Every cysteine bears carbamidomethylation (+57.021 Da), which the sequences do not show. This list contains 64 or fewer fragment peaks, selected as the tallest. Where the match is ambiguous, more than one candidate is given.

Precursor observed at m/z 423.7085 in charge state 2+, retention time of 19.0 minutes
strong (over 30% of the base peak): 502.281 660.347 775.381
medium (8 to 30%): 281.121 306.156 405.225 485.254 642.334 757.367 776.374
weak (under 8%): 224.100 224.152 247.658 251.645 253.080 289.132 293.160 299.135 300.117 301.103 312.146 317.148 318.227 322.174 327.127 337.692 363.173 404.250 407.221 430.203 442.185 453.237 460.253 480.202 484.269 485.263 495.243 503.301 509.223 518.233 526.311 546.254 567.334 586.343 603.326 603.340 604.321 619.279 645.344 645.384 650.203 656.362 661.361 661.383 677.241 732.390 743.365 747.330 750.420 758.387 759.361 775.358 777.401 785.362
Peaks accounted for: [(502.281, "y4"), (660.347, "y6"), (775.381, "y7"), (405.225, "y3"), (306.156, "y2"), (757.367, "y7-18"), (485.254, "y4-17"), (642.334, "y6-18"), (603.326, "y5"), (293.160, "y5-18^2"), (251.645, "y4^2"), (442.185, "b5"), (327.127, "b4-18"), (289.132, "y2-17"), (484.269, "y4-18")]
Best candidate: ADGTPVMR
Chance of being right: 99%
Chemical formula: C34H59N11O12S
Monoisotopic mass: 845.4065 Da
Precursor mass error: -4.8 ppm
Intensity explained: 59%
Cleavages seen: 6 of 7
Protein's organism: Candidatus Lokiarchaeum
Observed mass: 845.402 Da
Order not shown by the fragments: M7-R8

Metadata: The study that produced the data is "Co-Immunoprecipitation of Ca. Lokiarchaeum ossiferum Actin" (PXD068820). Organism of origin: Candidatus Lokiarchaeum ossiferum. Sample details: material: formaldehyde-crosslinked cell lysate; treatment: anti-Lokiactin antibody pull-down; extract: immunoprecipitation, on-bead digest. Cleaved with trypsin. The peptides were measured on timsTOF HT.